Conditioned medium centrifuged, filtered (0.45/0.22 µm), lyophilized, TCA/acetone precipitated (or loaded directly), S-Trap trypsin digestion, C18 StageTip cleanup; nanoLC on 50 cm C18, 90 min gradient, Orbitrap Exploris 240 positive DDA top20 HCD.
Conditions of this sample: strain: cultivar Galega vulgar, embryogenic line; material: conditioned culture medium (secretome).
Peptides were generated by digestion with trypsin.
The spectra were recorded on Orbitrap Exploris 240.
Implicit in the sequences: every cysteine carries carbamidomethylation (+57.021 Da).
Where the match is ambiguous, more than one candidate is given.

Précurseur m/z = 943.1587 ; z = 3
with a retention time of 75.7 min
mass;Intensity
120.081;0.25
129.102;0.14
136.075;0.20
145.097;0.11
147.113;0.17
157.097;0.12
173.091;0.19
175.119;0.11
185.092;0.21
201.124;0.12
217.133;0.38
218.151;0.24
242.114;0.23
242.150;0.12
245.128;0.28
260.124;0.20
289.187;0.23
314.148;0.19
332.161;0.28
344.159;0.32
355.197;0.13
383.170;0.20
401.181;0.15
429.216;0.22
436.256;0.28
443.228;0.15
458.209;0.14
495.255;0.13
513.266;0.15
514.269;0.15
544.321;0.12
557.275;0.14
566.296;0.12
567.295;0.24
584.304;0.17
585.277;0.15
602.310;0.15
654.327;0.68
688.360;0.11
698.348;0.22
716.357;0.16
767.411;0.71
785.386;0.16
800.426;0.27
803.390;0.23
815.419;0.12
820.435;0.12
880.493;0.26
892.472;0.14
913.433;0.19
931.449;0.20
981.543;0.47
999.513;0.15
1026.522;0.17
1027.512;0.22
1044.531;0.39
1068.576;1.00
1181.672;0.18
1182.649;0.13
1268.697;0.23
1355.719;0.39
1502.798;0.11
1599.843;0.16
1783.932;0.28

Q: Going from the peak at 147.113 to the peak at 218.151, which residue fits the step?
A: The spacing comes out at 71.038. That corresponds to alanine (A), residue mass 71.037.

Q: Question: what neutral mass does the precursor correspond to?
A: In daltons, 2826.454, from (m/z − 1.00728) × 3.

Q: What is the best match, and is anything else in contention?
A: TASLSAANSQIPSPFSSLSTLISMFAAK, probability 0.99

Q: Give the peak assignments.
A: 120.081 is F immonium, 129.102 is y1-H2O, 145.097 is y3^2, 147.113 is y1, 157.097 is internal PS-CO, 173.091 is b2, 185.092 is internal PS, 201.124 is y2-NH3, 217.133 is internal PF-CO, 218.151 is y2, 242.114 is b3-H2O, 242.150 is internal QI, 245.128 is internal PF, 260.124 is b3, 289.187 is y3, 314.148 is internal SPF-H2O, 332.161 is internal SPF, 344.159 is internal SAAN, 355.197 is b4-H2O, 401.181 is internal ANSQ, 429.216 is internal PSPF, 436.256 is y4, 443.228 is internal NSQI, 513.266 is b6-H2O, 567.295 is y5, 584.304 is b7-H2O, 602.310 is b7, 654.327 is y6, 688.360 is a8, 698.348 is b8-H2O, 716.357 is b8, 767.411 is y7, 785.386 is b9-H2O, 800.426 is y15^2, 803.390 is b9, 880.493 is y8, 892.472 is y17^2, 913.433 is b10-H2O, 931.449 is b10, 981.543 is y9, 1026.522 is b11-H2O, 1027.512 is b11-NH3, 1044.531 is b11, 1068.576 is y10, 1268.697 is y12, 1355.719 is y13, 1502.798 is y14, 1599.843 is y15, 1783.932 is y17